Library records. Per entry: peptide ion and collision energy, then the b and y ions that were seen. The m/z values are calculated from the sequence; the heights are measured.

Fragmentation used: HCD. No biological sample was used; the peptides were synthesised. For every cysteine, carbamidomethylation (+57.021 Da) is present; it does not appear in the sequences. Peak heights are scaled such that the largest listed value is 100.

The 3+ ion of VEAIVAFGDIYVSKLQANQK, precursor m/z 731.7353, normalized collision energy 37
    [147.113 5] "y1"
    [229.118 100] "b2"
    [275.171 4] "y2"
    [300.155 76] "b3"
    [389.214 9] "y3"
    [413.239 13] "b4"
    [458.764 2] "y8^2"
    [460.251 13] "y4"
    [508.298 2] "y9^2"
    [588.310 11] "y5"
    [589.830 5] "y10^2"
    [646.372 6] "y11^2"
    [701.394 17] "y6"
    [805.930 7] "y14^2"
    [829.489 9] "y7"
    [841.449 7] "y15^2"
    [890.983 4] "y16^2"
    [916.521 33] "y8"
    [1015.589 20] "y9"
    [1178.653 24] "y10"
    [1291.737 4] "y11"
    [1406.764 2] "y12"
    [1463.785 7] "y13"
    [1610.854 3] "y14"
    [1681.891 2] "y15"

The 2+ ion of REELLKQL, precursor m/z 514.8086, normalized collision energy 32
    [132.102 5] "y1"
    [260.160 16] "y2"
    [286.151 2] "b2"
    [385.232 2] "b6^2"
    [388.255 8] "y3"
    [415.194 10] "b3"
    [449.261 58] "b7^2"
    [528.278 21] "b4"
    [641.362 71] "b5"
    [769.457 100] "b6"
    [897.515 1] "b7"

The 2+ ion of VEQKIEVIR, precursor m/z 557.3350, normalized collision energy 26
    [175.119 22] "y1"
    [229.118 41] "b2"
    [288.203 6] "y2"
    [357.177 35] "b3"
    [379.250 10] "y6^2"
    [387.271 16] "y3"
    [443.279 90] "y7^2"
    [507.801 47] "y8^2"
    [516.314 61] "y4"
    [598.356 21] "b5"
    [629.398 100] "y5"
    [727.398 8] "b6"
    [757.493 73] "y6"
    [826.467 6] "b7"
    [885.552 66] "y7"
    [939.551 3] "b8"
    [1014.594 3] "y8"

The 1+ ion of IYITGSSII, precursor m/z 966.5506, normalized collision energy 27
    [245.186 7] "y2"
    [277.155 100] "b2"
    [390.239 41] "b3"
    [419.250 3] "y4"
    [476.271 6] "y5"
    [491.286 46] "b4"
    [548.308 24] "b5"
    [577.319 48] "y6"
    [635.340 23] "b6"
    [690.403 18] "y7"
    [722.372 44] "b7"
    [835.456 23] "b8"

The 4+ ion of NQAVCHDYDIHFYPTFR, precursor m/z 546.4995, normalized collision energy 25
    [175.119 1] "y1"
    [243.109 29] "b2"
    [260.648 4] "y4^2"
    [314.146 5] "b3"
    [322.187 2] "y2"
    [423.235 1] "y3"
    [451.860 2] "b11^3"
    [484.243 8] "y7^2"
    [500.882 2] "b12^3"
    [520.288 23] "y4"
    [537.584 7] "y12^3"
    [540.785 52] "y8^2"
    [552.214 5] "b9^2"
    [590.928 43] "y13^3"
    [598.298 2] "y9^2"
    [623.951 61] "y14^3"
    [647.630 100] "y15^3"
    [677.286 2] "b11^2"
    [679.830 4] "y10^2"
    [683.351 9] "y5"
    [690.316 5] "y16^3"
    [737.344 5] "y11^2"
    [805.873 5] "y12^2"
    [830.420 9] "y6"
    [885.888 3] "y13^2"

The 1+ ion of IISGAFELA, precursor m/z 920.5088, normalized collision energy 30
    [203.139 36] "y2"
    [227.175 50] "b2"
    [314.207 9] "b3"
    [332.182 12] "y3"
    [371.229 13] "b4"
    [442.266 68] "b5"
    [479.250 15] "y4"
    [589.334 44] "b6"
    [694.341 9] "y7"
    [718.377 100] "b7"
    [831.461 13] "b8"

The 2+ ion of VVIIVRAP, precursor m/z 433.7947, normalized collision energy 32
    [199.144 52] "b2"
    [278.184 1] "y5^2"
    [312.228 12] "b3"
    [343.209 19] "y3"
    [442.277 84] "y4"
    [555.361 75] "y5"
    [668.445 100] "y6"
    [767.514 7] "y7"